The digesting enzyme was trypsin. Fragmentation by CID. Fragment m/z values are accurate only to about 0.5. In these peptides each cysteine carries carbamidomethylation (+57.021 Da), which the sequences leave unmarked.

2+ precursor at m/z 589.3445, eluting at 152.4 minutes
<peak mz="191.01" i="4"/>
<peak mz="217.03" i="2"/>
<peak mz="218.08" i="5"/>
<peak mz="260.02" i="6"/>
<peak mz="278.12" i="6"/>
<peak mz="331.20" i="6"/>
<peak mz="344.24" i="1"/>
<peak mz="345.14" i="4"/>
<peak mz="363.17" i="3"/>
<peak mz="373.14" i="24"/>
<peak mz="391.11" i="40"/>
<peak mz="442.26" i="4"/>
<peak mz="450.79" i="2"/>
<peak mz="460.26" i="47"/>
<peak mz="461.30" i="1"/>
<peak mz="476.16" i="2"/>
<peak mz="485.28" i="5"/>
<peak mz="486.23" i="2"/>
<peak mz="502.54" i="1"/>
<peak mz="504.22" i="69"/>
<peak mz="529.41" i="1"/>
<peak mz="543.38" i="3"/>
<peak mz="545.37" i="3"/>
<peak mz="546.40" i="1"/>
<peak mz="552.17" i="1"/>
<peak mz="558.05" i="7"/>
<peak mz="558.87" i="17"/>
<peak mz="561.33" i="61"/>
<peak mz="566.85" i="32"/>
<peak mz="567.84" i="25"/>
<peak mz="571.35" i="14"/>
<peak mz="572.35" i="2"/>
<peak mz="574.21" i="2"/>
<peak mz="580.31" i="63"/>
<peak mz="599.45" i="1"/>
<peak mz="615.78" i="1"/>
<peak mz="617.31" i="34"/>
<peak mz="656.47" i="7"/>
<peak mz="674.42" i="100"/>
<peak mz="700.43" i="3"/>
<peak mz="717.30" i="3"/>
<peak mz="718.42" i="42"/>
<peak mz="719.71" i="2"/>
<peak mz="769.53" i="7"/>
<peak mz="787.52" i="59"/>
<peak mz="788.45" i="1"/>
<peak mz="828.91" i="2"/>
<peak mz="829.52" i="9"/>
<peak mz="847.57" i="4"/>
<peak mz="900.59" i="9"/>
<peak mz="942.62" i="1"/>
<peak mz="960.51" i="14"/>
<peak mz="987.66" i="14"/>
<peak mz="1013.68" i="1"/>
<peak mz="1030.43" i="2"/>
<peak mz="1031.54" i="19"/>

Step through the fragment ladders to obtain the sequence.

A neutral mass of 1176.674 Da follows from the precursor at m/z 589.3445 with charge 2+.

The y ladder begins at 19.018 (water plus a proton) and is read from the C-terminus:
y2 218.08: +199.06 = maybe A + K/Q; order not shown
y3 331.20: +113.12 = L/I
y4 460.26: +129.06 = E
y5 561.33: +101.07 = T
y6 674.42: +113.09 = L/I
y7 787.52: +113.10 = L/I
y8 900.59: +113.07 = L/I
y9 987.66: +87.07 = S
Difference between MH+ and the last y ion: 190.02 = a gap, not read here

b ladder as read from the N-terminus, with a proton (1.007) as the base:
b ion 191.01: +190.00 = a gap, not read here
b ion 278.12: +87.11 = S
b ion 391.11: +112.99 = L/I
b ion 504.22: +113.11 = L/I
b ion 617.31: +113.09 = L/I
b ion 718.42: +101.11 = T
b ion 847.57: +129.15 = E
b ion 960.51: +112.94 = L/I
b ion 1031.54: +71.03 = A
Subtract the last b ion from the whole peptide (MH+, less water): 128.13 = K/Q

Result: {190.00}SLLLTELA(K/Q), incomplete where a mass is shown. I and L are not distinguished.

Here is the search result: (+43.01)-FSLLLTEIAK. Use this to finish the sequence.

190.00: (+43.01)-F, 190.074 by calculation
The whole peptide comes to 1176.675 Da, against 1176.674 measured.

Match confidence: high, 90%
Peak labels: b1 at 191.01; y2 at 218.08; b2-18 at 260.02; b2 at 278.12; y3 at 331.20; a3 at 363.17; b3-18 at 373.14; b3 at 391.11; y4-18 at 442.26; y4 at 460.26; y4 isotope at 461.30; a4 at 476.16; y9-18^2+ at 485.28; b4 at 504.22; y5-18 at 543.38; y5 at 561.33; prec-18^2+ at 580.31; b5 at 617.31; y6-18 at 656.47; y6 at 674.42; b6-18 at 700.43; b6 at 718.42; y7-18 at 769.53; y7 at 787.52; y7 isotope at 788.45; b7-18 at 829.52; b7 at 847.57; y8 at 900.59; b8 at 960.51; y9 at 987.66; b9 at 1031.54